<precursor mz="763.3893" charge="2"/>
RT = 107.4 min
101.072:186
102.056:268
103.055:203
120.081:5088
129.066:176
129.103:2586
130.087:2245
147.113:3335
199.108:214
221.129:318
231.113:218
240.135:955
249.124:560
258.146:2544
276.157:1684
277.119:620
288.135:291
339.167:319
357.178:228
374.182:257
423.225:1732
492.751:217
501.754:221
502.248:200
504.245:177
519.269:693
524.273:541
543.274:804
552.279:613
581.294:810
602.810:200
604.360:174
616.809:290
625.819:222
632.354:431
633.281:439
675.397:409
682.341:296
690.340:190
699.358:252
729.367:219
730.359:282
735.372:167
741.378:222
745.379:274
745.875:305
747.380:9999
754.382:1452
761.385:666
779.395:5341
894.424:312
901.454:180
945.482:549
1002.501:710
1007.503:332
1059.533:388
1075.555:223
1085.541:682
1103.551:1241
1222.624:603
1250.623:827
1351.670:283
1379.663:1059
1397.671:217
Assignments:
m/z 101.072: a2
m/z 102.056: imm(E)
m/z 120.081: imm(F)
m/z 129.066: b2
m/z 129.103: y1-H2O
m/z 130.087: y1-NH3
m/z 147.113: y1
m/z 199.108: internal PT
m/z 221.129: internal TF-CO
m/z 231.113: internal TF-H2O
m/z 249.124: internal TF
m/z 258.146: y2-H2O
m/z 276.157: y2
m/z 277.119: internal FE
m/z 357.178: internal PTGT
m/z 423.225: y3
m/z 492.751: b10-H2O^2+
m/z 501.754: b10^2+
m/z 504.245: internal PTGTF
m/z 519.269: b5
m/z 524.273: y4
m/z 543.274: b11-H2O^2+
m/z 552.279: b11^2+
m/z 581.294: y5
m/z 604.360: a6
m/z 616.809: b12-H2O^2+
m/z 625.819: b12^2+
m/z 632.354: b6
m/z 682.341: y6
m/z 690.340: b13^2+
m/z 699.358: y12^2+
m/z 729.367: b7-H2O
m/z 730.359: b7-NH3
m/z 747.380: b7
m/z 754.382: p-H2O^2+
m/z 761.385: y7-H2O
m/z 779.395: y7
m/z 894.424: y8
m/z 945.482: b9
m/z 1002.501: b10
m/z 1007.503: y9
m/z 1075.555: a11
m/z 1085.541: b11-H2O
m/z 1103.551: b11
m/z 1222.624: a12
m/z 1250.623: b12
m/z 1351.670: a13
m/z 1379.663: b13
Potential peptides:
1) GAFSRLDPTGTFEK (0.99)
Molecular formula: C68H104N18O22 | Calculated mass: 1524.7573 Da | Precursor error: +4.4 ppm | Cleavages seen: 10 of 13 | From protein: 2,4-dienoyl-CoA reductase [(3E)-enoyl-CoA-producing], mitochondrial (DECR1, Q16698) | Organism: Homo sapiens | Neutral mass: 1524.764 Da | Order not fixed by the main ion series: G1-A2, F3-R5

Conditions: organism=Homo sapiens. The sample: method: Q Exactive, LC-MS/MS. The protease here was trypsin. The technique used to fragment the peptides was HCD.